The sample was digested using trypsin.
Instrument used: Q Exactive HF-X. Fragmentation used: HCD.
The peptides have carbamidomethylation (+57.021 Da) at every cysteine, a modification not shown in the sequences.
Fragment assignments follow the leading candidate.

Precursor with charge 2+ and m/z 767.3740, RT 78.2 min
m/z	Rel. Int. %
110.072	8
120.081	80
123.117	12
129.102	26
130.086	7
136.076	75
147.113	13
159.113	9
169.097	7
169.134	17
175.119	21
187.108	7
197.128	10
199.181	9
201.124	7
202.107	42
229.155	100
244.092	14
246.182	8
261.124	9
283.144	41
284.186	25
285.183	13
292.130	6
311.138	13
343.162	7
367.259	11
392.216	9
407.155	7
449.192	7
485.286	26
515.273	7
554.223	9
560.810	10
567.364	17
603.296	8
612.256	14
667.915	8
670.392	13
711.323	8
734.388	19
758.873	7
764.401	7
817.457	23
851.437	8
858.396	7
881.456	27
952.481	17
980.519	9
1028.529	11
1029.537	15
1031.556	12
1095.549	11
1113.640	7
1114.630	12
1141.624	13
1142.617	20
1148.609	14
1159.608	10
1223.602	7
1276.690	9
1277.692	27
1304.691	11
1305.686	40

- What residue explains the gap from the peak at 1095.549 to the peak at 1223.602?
  The gap is 128.053, which matches glutamine (Q), residue mass 128.059.

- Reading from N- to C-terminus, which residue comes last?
  Arginine, written R.

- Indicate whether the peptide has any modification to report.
  Yes. Mods: oxidation on M8.

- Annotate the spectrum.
  y1 (175.119), y6 (734.388), y7 (881.456), y8 (980.519), y9 (1095.549), y10 (1223.602), b2 (311.138), b4 (554.223), y6-CH4SO (670.392), y7-CH4SO (817.457), y9-CH4SO (1031.556), y10-CH4SO (1159.608), y10-H2O^2 (603.296), a2 (283.144), precursor-NH3^2 (758.873), internal-QDV (343.162), internal-YQD (407.155), Imm-F (120.081), Imm-Y (136.076)

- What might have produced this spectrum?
  FYQDVFGM(ox)ELLR [99%]

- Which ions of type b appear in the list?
  b2 and b4.

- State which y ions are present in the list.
  y1, y6, y7, y8, y9 and y10.

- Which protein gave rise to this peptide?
  VOC domain-containing protein (Esi_0215_0009, D7FRI2), residues 109 to 120.